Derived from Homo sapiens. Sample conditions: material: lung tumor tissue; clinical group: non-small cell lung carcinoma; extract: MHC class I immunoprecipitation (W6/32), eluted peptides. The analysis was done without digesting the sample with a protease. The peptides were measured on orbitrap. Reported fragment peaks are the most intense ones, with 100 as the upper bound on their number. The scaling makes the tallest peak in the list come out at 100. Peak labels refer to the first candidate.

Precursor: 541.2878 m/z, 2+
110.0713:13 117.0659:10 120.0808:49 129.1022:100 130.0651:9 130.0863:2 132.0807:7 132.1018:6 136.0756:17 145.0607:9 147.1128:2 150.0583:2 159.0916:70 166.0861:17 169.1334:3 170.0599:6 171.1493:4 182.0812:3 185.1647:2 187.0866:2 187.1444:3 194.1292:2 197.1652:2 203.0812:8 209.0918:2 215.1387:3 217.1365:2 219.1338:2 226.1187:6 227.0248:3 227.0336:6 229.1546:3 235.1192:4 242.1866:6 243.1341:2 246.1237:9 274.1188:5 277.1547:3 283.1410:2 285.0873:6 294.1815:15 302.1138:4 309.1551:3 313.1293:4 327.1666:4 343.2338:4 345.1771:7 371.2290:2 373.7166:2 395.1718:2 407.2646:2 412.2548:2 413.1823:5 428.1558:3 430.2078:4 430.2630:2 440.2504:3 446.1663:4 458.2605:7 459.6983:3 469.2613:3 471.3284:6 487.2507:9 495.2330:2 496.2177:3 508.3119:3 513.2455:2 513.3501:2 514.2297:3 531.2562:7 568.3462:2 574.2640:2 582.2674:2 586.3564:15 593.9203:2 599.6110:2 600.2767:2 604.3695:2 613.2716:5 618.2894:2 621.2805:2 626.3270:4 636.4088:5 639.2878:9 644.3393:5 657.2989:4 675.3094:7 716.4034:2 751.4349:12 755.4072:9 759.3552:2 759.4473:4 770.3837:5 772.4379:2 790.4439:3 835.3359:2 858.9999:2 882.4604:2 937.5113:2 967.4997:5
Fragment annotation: 117.07 = a2, 120.08 = F immonium, 145.06 = b2, 159.09 = W immonium, 166.09 = y1, 277.15 = y2-NH3, 294.18 = y2, 313.13 = b3-H2O, 327.17 = internal-DKT-H2O, 343.23 = internal-KTL, 345.18 = internal-DKT, 407.26 = y3, 428.16 = b4-H2O, 430.21 = internal-WDK, 446.17 = b4, 458.26 = internal-DKTL, 469.26 = y7(2+), 471.33 = internal-KTLK, 508.31 = y4, 531.26 = internal-WDKT, 574.26 = b5, 636.41 = y5, 657.30 = b6-H2O, 675.31 = b6, 751.43 = y6, 770.38 = b7-H2O, 937.51 = y7
Best candidate: GSWDKTLKF
Certainty: very strong, 99%
Molecular formula: C51H76N12O14; Mass error: +0.6 ppm; Share of listed intensity explained: 41%; Protein's organism: Homo sapiens; Measured neutral mass: 1080.561 Da; Order not fixed by the main ion series: G1-S2